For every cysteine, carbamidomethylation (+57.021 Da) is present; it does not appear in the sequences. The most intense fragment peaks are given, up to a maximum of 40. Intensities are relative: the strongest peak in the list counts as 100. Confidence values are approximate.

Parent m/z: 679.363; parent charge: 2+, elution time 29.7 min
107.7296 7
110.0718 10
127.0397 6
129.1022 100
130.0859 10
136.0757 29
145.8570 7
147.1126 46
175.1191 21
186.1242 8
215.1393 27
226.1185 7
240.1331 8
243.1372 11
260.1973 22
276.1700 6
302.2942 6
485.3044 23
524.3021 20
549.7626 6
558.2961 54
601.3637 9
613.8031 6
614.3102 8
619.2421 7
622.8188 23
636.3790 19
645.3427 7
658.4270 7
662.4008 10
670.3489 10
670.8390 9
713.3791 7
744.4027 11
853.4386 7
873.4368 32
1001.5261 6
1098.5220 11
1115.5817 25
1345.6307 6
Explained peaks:
mz,ion
147.1126,y1 +K
260.1973,y2 +I
485.3044,y4 +PQ
645.3427,y5 +C
744.4027,y6 +V
873.4368,y7 +E
1001.5261,y8 +K
1115.5817,y10 +GG
558.2961,y10 2+
622.8188,y11 2+ +E
243.1372,b2 +LE
614.3102,b6
713.3791,b7 +V
1098.5220,b10 +CPQ
549.7626,b10 2+
129.1022,y1-H2O
130.0859,y1-NH3
613.8031,y11-H2O 2+
215.1393,a2
670.3489,precursor-H2O 2+
670.8390,precursor-NH3 2+
186.1242,internal GK
226.1185,internal PQ
Best hit: LEGGKEVCPQIK
Conf.: 0.99
Mods: only the fixed ones; Formula: C58H100N16O19S; Explained intensity: 72%; Neutral mass: 1356.711 Da

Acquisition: Peptides were generated by digestion with trypsin.